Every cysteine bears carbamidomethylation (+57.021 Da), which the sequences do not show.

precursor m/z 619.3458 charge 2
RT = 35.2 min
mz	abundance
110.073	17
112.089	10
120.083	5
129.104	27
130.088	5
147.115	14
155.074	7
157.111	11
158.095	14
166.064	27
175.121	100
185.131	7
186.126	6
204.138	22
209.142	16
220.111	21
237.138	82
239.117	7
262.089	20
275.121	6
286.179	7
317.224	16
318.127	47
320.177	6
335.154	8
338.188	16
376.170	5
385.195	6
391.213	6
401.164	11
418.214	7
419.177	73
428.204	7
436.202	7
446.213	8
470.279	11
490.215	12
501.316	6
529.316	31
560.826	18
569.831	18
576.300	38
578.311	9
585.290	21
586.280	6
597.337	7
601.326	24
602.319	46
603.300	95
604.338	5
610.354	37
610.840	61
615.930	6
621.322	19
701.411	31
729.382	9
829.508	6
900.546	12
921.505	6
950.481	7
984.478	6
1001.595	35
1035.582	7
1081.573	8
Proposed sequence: RTSVSAFSNIR
Confidence: 0.90
Elemental formula: C52H88N18O17; Mass error: +15.8 ppm; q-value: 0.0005; Protein match: DNA gyrase subunit A (gyrA, A0A2R8A4Q2); Protein's organism: Carnobacterium divergens; Order taken from the database: T2-A6, F7-N9
Fragment annotation:
- 175.121: y1
- 1081.573: y10
- 602.319: b6
- 950.481: b9
- 158.095: y1-NH3
- 585.290: b6-NH3
- 120.083: F immonium

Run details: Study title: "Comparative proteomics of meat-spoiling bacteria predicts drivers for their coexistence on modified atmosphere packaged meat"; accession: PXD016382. Sample conditions: material: bacterial cells; medium: meat simulation medium; time: exponential growth phase. Protease used: trypsin. Spectra from Q Exactive HF-X, fragmentation method HCD.